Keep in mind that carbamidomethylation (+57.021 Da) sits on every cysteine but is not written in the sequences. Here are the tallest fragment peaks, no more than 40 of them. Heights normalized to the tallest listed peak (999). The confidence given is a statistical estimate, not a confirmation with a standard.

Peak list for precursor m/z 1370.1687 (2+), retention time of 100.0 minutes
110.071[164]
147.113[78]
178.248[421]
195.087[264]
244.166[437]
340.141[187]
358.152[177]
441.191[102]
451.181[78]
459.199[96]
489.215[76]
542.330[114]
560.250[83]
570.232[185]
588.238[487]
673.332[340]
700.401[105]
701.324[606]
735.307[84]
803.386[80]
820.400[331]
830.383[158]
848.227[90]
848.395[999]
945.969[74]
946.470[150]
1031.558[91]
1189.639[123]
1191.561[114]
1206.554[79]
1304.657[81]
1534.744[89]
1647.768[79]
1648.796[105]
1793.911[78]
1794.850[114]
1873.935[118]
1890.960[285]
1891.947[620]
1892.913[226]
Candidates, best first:
- HGYTEIFPPYMVN[+0.9840]SASMLGTGQLPK [probable]
PTMs: deamidation on N13 | Chemical formula: C124H187N29O37S2 | Precursor mass error: +5.3 ppm | Intensity explained: 79% | Bond coverage: 15 of 24 | Observed mass: 2738.323 Da
Assignments:
110.071[164] imm H
147.113[78] y_1
178.248[421] none
195.087[264] b_2
244.166[437] y_2
340.141[187] b_3-H2O
358.152[177] b_3
441.191[102] b_4-H2O
451.181[78] internal GYTE
459.199[96] b_4
489.215[76] internal PPYM
542.330[114] y_5
560.250[83] a_5
570.232[185] b_5-H2O
588.238[487] b_5
673.332[340] a_6
700.401[105] y_7
701.324[606] b_6
735.307[84] none
803.386[80] none
820.400[331] a_7
830.383[158] b_7-H2O
848.227[90] none
848.395[999] b_7
945.969[74] none
946.470[150] y_18++
1031.558[91] y_10
1189.639[123] y_12
1191.561[114] none
1206.554[79] none
1304.657[81] y_13
1534.744[89] y_15
1647.768[79] none
1648.796[105] none
1793.911[78] none
1794.850[114] y_17
1873.935[118] y_18-H2O
1890.960[285] none
1891.947[620] y_18
1892.913[226] none

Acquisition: Material from Moorella thermoacetica ATCC 39073 was analysed. Experimental condition: strain: ATCC 39073. Enzyme used for proteolysis: trypsin. Mass spectrometer: Orbitrap Fusion Lumos. Fragmentation method: HCD.